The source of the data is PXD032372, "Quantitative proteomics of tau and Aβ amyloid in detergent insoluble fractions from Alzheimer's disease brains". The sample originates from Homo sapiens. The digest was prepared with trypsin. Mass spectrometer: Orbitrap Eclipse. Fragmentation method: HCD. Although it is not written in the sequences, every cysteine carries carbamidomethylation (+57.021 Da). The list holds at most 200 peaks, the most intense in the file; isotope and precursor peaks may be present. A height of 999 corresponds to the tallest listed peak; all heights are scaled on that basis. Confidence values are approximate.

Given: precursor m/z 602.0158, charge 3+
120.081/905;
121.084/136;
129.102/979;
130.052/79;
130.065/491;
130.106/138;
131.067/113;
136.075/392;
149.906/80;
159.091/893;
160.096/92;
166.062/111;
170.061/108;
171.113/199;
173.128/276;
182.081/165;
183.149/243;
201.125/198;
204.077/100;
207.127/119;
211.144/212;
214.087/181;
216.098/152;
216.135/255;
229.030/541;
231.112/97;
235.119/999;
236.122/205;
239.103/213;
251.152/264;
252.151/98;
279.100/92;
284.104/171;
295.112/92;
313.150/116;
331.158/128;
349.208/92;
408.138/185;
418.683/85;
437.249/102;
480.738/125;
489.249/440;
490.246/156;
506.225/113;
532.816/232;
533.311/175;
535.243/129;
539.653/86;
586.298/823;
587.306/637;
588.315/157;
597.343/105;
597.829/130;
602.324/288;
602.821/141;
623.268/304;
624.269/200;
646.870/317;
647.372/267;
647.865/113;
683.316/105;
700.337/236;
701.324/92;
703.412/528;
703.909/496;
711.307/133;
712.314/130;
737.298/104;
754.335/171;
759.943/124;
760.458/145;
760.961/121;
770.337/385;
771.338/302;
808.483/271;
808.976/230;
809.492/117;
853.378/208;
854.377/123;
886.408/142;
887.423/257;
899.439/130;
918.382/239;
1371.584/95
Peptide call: STPLLVEPLPESPLRR
ID confidence: probable, 90%
Lower-ranked matches: none in contention
Calculated mass: 1803.0254 Da
Precursor error: +0.1 ppm
Explained intensity: 11%
Backbone bonds with an ion: 4 of 15
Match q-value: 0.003
Protein's organism: Homo sapiens
What each peak is: 703.41 is y12(2+), 703.91 is y12(2+) isotope, 646.87 is y11(2+), 808.48 is y14(2+), 647.37 is y11(2+) isotope, 532.82 is y9(2+)